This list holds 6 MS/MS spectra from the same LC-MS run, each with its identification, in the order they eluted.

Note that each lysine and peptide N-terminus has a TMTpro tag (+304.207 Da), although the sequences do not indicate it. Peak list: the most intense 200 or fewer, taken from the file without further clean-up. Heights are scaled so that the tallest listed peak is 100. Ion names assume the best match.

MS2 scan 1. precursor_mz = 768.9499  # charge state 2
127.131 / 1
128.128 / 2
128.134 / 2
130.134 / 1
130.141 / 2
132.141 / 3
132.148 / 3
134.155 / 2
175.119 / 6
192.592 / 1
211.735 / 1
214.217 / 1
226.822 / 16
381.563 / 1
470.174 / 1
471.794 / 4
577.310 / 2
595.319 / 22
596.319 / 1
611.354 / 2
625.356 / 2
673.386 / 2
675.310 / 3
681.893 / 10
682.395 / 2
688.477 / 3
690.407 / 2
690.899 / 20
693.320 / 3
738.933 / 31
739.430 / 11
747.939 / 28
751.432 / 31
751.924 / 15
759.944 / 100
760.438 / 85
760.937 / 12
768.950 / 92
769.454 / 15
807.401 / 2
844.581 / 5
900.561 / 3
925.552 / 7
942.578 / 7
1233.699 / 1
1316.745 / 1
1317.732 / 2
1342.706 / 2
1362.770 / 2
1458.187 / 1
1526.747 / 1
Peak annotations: y1 +R (175.119); y5 (595.319); y7 +PD (807.401); b5 (942.578); b5^2+ (471.794); b8^2+ +GSY (625.356); b9 +I (1362.770); b9^2+ (681.893); y5-18 (577.310); y6-17 (693.320); b5-17 (925.552); b9-17^2+ (673.386); precursor-18^2+ (759.944); precursor^2+ (768.950); reporter ion (127.131); reporter ion (128.128); reporter ion (128.134); reporter ion (130.134); reporter ion (130.141); reporter ion (132.141); reporter ion (132.148); reporter ion (134.155); y5 M+1 (596.319); b9^2+ M+1 (682.395); precursor^2+ M+1 (769.454)
Proposed sequence: LRRPDGSYIR
P(correct): 90%
Close rivals: nothing close
Elemental formula: C61[13C]7H114N20[15N]2O18

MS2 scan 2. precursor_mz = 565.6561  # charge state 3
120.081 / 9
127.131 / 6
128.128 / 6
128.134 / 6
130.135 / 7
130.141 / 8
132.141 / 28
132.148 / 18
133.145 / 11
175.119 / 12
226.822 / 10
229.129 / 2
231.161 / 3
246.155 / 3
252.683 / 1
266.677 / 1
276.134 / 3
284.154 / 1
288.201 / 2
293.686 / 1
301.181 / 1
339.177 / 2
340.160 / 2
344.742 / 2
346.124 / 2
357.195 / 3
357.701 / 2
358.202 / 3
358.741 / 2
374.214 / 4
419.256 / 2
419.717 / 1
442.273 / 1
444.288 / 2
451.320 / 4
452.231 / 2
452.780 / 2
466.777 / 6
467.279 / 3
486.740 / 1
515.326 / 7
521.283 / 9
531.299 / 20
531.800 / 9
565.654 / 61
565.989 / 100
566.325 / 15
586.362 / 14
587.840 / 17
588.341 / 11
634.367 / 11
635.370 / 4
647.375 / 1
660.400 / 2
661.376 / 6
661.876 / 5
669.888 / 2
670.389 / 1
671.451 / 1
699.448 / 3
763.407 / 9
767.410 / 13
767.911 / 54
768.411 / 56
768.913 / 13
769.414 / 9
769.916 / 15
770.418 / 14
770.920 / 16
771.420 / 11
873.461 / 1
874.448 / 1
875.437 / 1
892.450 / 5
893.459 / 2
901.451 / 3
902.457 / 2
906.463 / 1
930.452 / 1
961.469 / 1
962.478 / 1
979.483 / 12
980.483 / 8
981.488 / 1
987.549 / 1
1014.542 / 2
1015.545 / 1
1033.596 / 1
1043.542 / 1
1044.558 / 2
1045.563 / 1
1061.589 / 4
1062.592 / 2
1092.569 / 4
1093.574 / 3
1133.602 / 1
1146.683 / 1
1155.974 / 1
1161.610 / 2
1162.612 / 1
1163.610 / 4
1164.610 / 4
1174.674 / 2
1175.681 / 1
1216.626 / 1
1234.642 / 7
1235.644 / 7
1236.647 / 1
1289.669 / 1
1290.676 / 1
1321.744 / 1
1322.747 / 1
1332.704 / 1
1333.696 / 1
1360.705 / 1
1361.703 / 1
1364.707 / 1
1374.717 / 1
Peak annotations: y1 +R (175.119); y2 +A (246.155); y3 +Q (374.214); y4 +F (521.283); y5 +L (634.367); y6 +E (763.407); y7 +E (892.450); y8 +S (979.483); y9 +L (1092.569); y10 +A (1163.610); y11 +A (1234.642); b1^2+ +R (231.161); b2^2+ +A (266.677); b4^2+ +AL (358.741); b6^2+ +SE (466.777); b7 +E (1061.589); b7^2+ (531.299); b8 +L (1174.674); b8^2+ (587.840); b9 +F (1321.744); b9^2+ (661.376); y2-17 (229.129); y7-18 (874.448); y8-18 (961.469); y11-18 (1216.626); b2-17 (515.326); b3-17 (586.362); b3-17^2+ (293.686); b4-17 (699.448); b7-17 (1044.558); a7 (1033.596); a8 (1146.683); precursor^3+ (565.654); int. FQ (276.134); int. SEE (346.124); imm(F) (120.081); reporter ion (127.131); reporter ion (128.128); reporter ion (128.134); reporter ion (130.135); reporter ion (130.141); reporter ion (132.141); reporter ion (132.148); reporter ion (133.145); b6^2+ M+1 (467.279); b7^2+ M+1 (531.800); precursor^3+ M+1 (565.989); precursor^3+ M+2 (566.325); b8^2+ M+1 (588.341); y5 M+1 (635.370); b9^2+ M+1 (661.876); y7 M+1 (893.459); y8 M+1 (980.483); y8 M+2 (981.488); b7-17 M+1 (1045.563); b7 M+1 (1062.592); y9 M+1 (1093.574); y10 M+1 (1164.610); b8 M+1 (1175.681); y11 M+1 (1235.644); y11 M+2 (1236.647); b9 M+1 (1322.747)
Proposed sequence: RAALSEELFQAR
P(correct): 99%
Close rivals: nothing close
Elemental formula: C68[13C]7H124N20[15N]2O22

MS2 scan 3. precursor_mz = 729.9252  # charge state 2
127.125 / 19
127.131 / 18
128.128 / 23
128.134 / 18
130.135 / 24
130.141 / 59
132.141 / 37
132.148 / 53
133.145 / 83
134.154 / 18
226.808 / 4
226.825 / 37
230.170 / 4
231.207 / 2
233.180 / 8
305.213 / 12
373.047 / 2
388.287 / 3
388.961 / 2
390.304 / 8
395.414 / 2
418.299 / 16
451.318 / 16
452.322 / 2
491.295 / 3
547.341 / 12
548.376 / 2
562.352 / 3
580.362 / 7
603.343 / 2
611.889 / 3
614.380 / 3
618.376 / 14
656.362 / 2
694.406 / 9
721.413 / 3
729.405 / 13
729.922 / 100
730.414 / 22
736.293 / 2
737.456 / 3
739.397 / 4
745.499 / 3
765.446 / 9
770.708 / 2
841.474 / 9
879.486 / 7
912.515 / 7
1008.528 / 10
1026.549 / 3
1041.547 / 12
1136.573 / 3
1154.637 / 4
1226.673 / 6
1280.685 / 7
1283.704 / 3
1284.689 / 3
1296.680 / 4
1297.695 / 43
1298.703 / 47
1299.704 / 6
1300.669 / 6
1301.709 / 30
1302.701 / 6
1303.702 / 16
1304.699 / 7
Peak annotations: y1 +K (451.318); y2 +E (580.362); y3 +N (694.406); y4 +F (841.474); y5 +A (912.515); y6 +E (1041.547); b1 +I (418.299); b2 +E (547.341); b3 +A (618.376); b4 +F (765.446); b5 +N (879.486); b6 +E (1008.528); y2-18 (562.352); a1 (390.304); a4 (737.456); precursor-17^2+ (721.413); precursor^2+ (729.922); intact tag (305.213); reporter ion (127.125); reporter ion (127.131); reporter ion (128.128); reporter ion (128.134); reporter ion (130.135); reporter ion (130.141); reporter ion (132.141); reporter ion (132.148); reporter ion (133.145); reporter ion (134.154); y1 M+1 (452.322)
Proposed sequence: IEAFNEK
P(correct): 99%
Close rivals: nothing close
Elemental formula: C54[13C]14H109N11[15N]4O19

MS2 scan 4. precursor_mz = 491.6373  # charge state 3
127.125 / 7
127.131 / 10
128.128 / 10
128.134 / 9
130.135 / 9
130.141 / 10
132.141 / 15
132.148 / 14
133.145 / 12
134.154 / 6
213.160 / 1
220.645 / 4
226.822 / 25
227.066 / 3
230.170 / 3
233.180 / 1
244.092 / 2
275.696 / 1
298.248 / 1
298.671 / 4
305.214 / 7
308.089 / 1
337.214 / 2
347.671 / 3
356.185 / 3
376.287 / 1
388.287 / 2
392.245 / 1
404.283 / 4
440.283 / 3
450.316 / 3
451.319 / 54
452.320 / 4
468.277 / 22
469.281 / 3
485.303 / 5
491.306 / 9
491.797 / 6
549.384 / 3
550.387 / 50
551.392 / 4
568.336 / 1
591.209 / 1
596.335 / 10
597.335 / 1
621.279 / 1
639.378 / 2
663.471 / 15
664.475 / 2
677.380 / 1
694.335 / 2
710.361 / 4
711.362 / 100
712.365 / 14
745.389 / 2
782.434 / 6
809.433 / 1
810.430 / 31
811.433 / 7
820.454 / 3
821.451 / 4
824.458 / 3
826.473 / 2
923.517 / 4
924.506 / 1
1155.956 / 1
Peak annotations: y1 +K (451.319); y2 +V (550.387); y2^2+ (275.696); y3 +I (663.471); b1 +Y (468.277); b2 +Q (596.335); b3 +D (711.362); b4 +V (810.430); b5 +I (923.517); b3-17 (694.335); a1 (440.283); a2 (568.336); a4 (782.434); int. VI (213.160); int. QD (244.092); intact tag (305.214); reporter ion (127.125); reporter ion (127.131); reporter ion (128.128); reporter ion (128.134); reporter ion (130.135); reporter ion (130.141); reporter ion (132.141); reporter ion (132.148); reporter ion (133.145); reporter ion (134.154); y1 M+1 (452.320); b1 M+1 (469.281); y2 M+1 (551.392); b2 M+1 (597.335); y3 M+1 (664.475); b3 M+1 (712.365); b4 M+1 (811.433)
Proposed sequence: YQDVIVK
P(correct): 99%
Close rivals: nothing close
Elemental formula: C56[13C]14H115N11[15N]4O18

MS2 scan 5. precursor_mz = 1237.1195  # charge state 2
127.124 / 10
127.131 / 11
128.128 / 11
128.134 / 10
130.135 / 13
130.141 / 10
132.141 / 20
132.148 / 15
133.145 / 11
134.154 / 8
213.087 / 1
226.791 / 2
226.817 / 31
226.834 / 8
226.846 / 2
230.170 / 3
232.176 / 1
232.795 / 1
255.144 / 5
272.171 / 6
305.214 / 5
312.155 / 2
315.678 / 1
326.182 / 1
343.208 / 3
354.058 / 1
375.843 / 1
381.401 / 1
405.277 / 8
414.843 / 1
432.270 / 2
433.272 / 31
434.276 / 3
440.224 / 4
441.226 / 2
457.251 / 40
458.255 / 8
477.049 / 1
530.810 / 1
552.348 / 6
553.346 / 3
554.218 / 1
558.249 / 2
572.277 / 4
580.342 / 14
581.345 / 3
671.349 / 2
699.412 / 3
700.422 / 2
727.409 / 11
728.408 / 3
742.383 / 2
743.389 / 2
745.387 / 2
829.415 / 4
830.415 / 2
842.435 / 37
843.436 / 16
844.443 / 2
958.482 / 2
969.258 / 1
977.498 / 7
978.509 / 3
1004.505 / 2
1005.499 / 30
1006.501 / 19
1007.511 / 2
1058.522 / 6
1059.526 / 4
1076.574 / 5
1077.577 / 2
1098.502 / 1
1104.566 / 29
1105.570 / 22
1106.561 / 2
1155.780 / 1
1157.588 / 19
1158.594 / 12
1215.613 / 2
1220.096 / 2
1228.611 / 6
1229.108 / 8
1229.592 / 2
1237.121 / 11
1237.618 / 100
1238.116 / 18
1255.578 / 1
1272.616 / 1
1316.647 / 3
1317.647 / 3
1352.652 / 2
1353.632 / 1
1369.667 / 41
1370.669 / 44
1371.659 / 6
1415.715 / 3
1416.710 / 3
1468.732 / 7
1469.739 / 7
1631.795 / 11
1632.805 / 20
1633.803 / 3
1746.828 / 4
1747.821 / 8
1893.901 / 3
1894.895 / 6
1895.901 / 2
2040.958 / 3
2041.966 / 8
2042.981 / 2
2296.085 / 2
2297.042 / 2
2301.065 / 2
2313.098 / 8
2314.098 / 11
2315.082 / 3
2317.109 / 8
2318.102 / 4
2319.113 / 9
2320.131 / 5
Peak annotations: y2 +PR (272.171); y3 +A (343.208); y4 +N (457.251); y5 +D (572.277); y6 +V (671.349); y7 +A (742.383); y8 +S (829.415); y10 +TQ (1058.522); y11 +V (1157.588); y12 +D (1272.616); y13 +P (1369.667); y14 +V (1468.732); y15 +Y (1631.795); y16 +D (1746.828); y17 +F (1893.901); y18 +F (2040.958); b1 +Q (433.272); b2 +F (580.342); b3 +F (727.409); b4 +D (842.435); b5 +Y (1005.499); b6 +V (1104.566); b8 +PD (1316.647); b9 +V (1415.715); y2-17 (255.144); y3-17 (326.182); y4-17 (440.224); y12-17 (1255.578); y13-17 (1352.652); a1 (405.277); a2 (552.348); a3 (699.412); a5 (977.498); a6 (1076.574); precursor-17^2+ (1228.611); precursor^2+ (1237.121); int. PD (213.087); int. VPD (312.155); intact tag (305.214); reporter ion (127.124); reporter ion (127.131); reporter ion (128.128); reporter ion (128.134); reporter ion (130.135); reporter ion (130.141); reporter ion (132.141); reporter ion (132.148); reporter ion (133.145); reporter ion (134.154); b1 M+1 (434.276); y4-17 M+1 (441.226); y4 M+1 (458.255); b2 M+1 (581.345); b3 M+1 (728.408); y7 M+1 (743.389); y8 M+1 (830.415); b4 M+1 (843.436); b4 M+2 (844.443); a5 M+1 (978.509); b5 M+1 (1006.501); b5 M+2 (1007.511); y10 M+1 (1059.526); a6 M+1 (1077.577); b6 M+1 (1105.570); y11 M+1 (1158.594); precursor-17^2+ M+1 (1229.108); b8 M+1 (1317.647); y13 M+1 (1370.669); b9 M+1 (1416.710); y14 M+1 (1469.739); y15 M+1 (1632.805); y15 M+2 (1633.803); y17 M+1 (1894.895); y17 M+2 (1895.901)
Proposed sequence: QFFDYVPDVTQSAVDNAPR
P(correct): 99%
Close rivals: nothing close
Elemental formula: C105[13C]7H166N26[15N]2O35

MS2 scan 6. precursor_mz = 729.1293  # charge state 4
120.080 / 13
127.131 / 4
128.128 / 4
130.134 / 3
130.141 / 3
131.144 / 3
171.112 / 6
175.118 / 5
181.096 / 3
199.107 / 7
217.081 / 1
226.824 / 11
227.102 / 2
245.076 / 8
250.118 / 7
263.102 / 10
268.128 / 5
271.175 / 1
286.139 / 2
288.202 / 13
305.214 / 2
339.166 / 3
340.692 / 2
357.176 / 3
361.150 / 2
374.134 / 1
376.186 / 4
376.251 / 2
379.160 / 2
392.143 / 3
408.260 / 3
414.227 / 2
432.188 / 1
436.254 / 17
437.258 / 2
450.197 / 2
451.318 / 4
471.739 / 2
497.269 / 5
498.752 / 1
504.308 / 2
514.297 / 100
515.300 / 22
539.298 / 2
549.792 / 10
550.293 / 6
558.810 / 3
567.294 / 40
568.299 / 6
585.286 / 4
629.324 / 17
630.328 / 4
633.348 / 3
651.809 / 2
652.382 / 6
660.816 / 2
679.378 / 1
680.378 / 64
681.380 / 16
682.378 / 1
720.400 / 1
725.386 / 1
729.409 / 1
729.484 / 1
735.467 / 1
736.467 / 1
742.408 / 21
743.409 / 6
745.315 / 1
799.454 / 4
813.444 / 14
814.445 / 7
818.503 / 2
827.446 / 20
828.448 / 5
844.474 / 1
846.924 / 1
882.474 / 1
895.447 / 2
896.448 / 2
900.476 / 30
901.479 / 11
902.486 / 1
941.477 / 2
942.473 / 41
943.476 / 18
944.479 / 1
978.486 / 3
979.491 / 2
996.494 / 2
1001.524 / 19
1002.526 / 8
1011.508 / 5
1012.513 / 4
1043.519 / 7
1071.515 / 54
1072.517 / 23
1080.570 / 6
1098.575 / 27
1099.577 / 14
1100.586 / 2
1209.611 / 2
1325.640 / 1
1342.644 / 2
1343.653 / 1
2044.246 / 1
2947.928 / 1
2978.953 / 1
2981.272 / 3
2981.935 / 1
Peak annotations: y1 +K (451.318); y4 +NGL (735.467); y7^2+ +PHM[Oxidation] (558.810); y10^3+ +IEM (497.269); b1 +A (376.251); b2 +Q (504.308); b3 +E (633.348); b5 +FD (895.447); b6 +T (996.494); y5-64 (818.503); y15-17^2+ (1001.524); b6-18 (978.486); imm(F) (120.080); intact tag (305.214); reporter ion (127.131); reporter ion (128.128); reporter ion (130.134); reporter ion (130.141); reporter ion (131.144); y4 M+1 (736.467); b5 M+1 (896.448); b6-18 M+1 (979.491)
Proposed sequence: AQEFDTILSDIEMPHM[Oxidation]NGLK
P(correct): 85%
Close rivals: nothing close
Elemental formula: C115[13C]14H207N27[15N]4O40S2

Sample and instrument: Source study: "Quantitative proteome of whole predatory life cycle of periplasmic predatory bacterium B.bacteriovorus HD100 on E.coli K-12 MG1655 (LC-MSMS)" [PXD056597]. Taxonomy: Bdellovibrio bacteriovorus HD100. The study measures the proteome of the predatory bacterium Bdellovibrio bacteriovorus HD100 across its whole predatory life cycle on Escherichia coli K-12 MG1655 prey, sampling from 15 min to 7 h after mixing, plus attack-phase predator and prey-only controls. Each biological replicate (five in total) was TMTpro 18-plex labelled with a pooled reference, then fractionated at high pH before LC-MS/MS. Enzyme used for proteolysis: trypsin. MS instrument: Orbitrap Fusion Lumos.